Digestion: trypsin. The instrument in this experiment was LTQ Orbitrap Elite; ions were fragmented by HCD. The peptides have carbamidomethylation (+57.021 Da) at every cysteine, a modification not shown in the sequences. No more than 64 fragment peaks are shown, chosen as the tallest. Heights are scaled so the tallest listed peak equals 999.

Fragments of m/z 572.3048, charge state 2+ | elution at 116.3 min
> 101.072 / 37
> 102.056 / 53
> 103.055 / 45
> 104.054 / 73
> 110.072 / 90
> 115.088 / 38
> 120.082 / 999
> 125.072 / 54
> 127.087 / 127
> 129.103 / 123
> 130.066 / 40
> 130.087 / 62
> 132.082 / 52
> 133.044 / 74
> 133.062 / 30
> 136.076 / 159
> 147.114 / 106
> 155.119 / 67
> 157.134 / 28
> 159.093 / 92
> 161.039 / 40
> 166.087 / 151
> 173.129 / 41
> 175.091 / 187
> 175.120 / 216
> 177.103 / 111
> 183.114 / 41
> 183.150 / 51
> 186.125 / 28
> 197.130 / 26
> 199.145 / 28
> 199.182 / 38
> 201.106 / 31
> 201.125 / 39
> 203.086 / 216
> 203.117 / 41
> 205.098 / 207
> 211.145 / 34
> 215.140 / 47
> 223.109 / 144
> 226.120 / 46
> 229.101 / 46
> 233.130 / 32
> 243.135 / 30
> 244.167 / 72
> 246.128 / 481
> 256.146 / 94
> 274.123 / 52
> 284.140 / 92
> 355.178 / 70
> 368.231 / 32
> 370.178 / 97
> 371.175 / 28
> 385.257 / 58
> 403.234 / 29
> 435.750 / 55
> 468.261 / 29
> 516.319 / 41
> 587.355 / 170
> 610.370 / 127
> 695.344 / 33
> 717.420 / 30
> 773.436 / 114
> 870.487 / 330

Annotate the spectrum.
y(1) +R = 175.120, y(3) +ID = 403.234, y(4) +I = 516.319, y(5) +A = 587.355, y(6) +W = 773.436, y(7) +P = 870.487, y(7)^2 = 435.750, b(2) +CL = 274.123, b(3) +P = 371.175, a(1) = 133.044, a(2) = 246.128, int PWA = 355.178, int LPWA = 468.261, W immonium = 159.093

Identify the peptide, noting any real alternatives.
1. CLPWAIIDR 0.99

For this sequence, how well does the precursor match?
Expected m/z 572.3026; deviation +3.8 ppm.

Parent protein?
C-4 methylsterol oxidase (ERG25, O59933), residues 70 to 78.

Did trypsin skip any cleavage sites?
No missed cleavages.